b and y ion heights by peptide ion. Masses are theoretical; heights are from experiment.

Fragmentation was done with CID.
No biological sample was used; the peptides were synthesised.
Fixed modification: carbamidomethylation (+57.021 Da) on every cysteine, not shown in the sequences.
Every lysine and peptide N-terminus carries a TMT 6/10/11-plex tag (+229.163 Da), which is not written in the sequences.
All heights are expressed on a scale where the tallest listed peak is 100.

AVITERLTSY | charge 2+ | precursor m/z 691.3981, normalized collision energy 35
269.11	12	y2
301.21	71	b1
370.16	13	y3
400.28	76	b2
450.28	77	b6^2
483.24	7	y4
506.82	15	b7^2
513.36	69	b3
541.30	1	y9^2
557.35	37	b8^2
600.86	96	b9^2
614.41	33	b4
639.35	80	y5
743.45	63	b5
768.39	14	y6
869.44	65	y7
899.55	6	b6
982.52	100	y8
1012.64	5	b7
1081.59	93	y9
1113.68	5	b8
1200.71	1	b9

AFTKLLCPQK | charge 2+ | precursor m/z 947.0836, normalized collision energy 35
301.21	4	b1
376.28	27	y1
448.28	6	b2
504.33	6	y2
549.32	7	b3
566.88	6	b6^2
601.39	100	y3
646.89	12	b7^2
672.93	4	y7^2
723.45	10	y8^2
759.45	12	b9^2
761.42	72	y4
796.98	20	y9^2
874.50	26	y5
906.58	29	b4
987.59	24	y6
1019.67	31	b5
1132.75	56	b6
1292.78	73	b7
1344.84	10	y7
1389.83	1	b8
1445.89	11	y8
1517.89	21	b9
1592.96	7	y9

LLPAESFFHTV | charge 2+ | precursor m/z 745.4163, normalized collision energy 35
343.25	7	b1
356.19	6	y3
456.34	13	b2
503.26	2	y4
624.43	3	b4
636.35	71	b9^2
650.33	2	y5
686.88	100	b10^2
753.47	9	b5
840.50	6	b6
987.57	17	b7
1034.49	9	y9
1134.64	55	b8
1147.58	3	y10
1271.70	1	b9

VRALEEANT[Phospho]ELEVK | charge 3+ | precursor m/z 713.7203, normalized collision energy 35
243.17	2	b2^2
329.24	3	b1
335.23	2	b4^2
359.24	16	y4^2
376.28	96	y1
399.76	10	b5^2
423.76	2	y5^2
464.28	15	b6^2
475.34	35	y2
485.34	3	b2
499.80	13	b7^2
514.27	2	y6^2
556.38	13	b3
571.29	34	y7^2
604.39	46	y3
606.81	6	y8^2
647.32	12	b9^2
669.46	100	b4
671.33	46	y9^2
717.47	11	y4
735.85	4	y10^2
768.39	29	b11^2
792.39	6	y11^2
798.50	21	b5
827.91	9	y12^2
832.91	36	b12^2
846.51	33	y5
882.44	21	b13^2
905.96	9	y13^2
927.55	8	b6
998.58	5	b7
1027.53	5	y6
1112.63	7	b8
1212.61	2	y8
1341.65	2	y9
1422.68	1	b10

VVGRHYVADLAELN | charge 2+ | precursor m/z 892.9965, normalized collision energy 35
329.24	2	b1
428.31	2	b2
520.81	4	b7^2
556.33	5	b8^2
559.31	1	y5
613.85	62	b9^2
641.43	2	b4
670.39	17	b10^2
705.91	31	b11^2
770.43	100	b12^2
778.49	3	b5
826.97	70	b13^2
941.55	4	b6
1040.62	5	b7
1111.66	3	b8
1226.68	11	b9
1339.77	1	b10
1357.69	2	y12
1410.81	2	b11
1456.75	2	y13
1539.85	1	b12

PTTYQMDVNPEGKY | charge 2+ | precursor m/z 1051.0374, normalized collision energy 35
428.27	8	b2
529.32	17	b3
539.34	8	y2
596.36	45	y3
641.32	10	y9^2
692.38	22	b4
705.35	4	y10^2
725.40	3	y4
820.44	54	b5
822.46	97	y5
837.41	1	y12^2
936.50	37	y6
951.48	34	b6
960.50	100	b13^2
1035.57	54	y7
1066.51	84	b7
1150.59	28	y8
1165.58	35	b8
1279.62	56	b9
1281.63	38	y9
1409.69	18	y10
1505.71	19	b11
1562.74	3	b12
1572.76	13	y11
1673.80	4	y12
1774.85	1	y13

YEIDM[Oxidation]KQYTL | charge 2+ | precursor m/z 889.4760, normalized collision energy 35
393.23	9	b1
522.28	21	b2
572.30	6	y7^2
627.84	6	b6^2
635.36	11	b3
691.87	25	b7^2
750.39	100	b4
773.40	29	b8^2
823.93	44	b9^2
881.53	7	y5
897.42	3	b5
1028.56	41	y6
1143.59	9	y7
1254.68	2	b6
1256.68	9	y8
1385.72	6	y9

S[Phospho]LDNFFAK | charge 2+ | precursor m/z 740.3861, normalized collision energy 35
371.23	1	y4^2
376.28	69	y1
397.17	11	b1
428.25	7	y5^2
447.31	28	y2
485.76	3	y6^2
510.25	4	b2
542.31	5	y7^2
594.38	38	y3
625.28	45	b3
741.45	1	y4
855.49	100	y5
886.39	16	b5
970.52	20	y6
1033.46	14	b6
1083.60	28	y7
1104.50	17	b7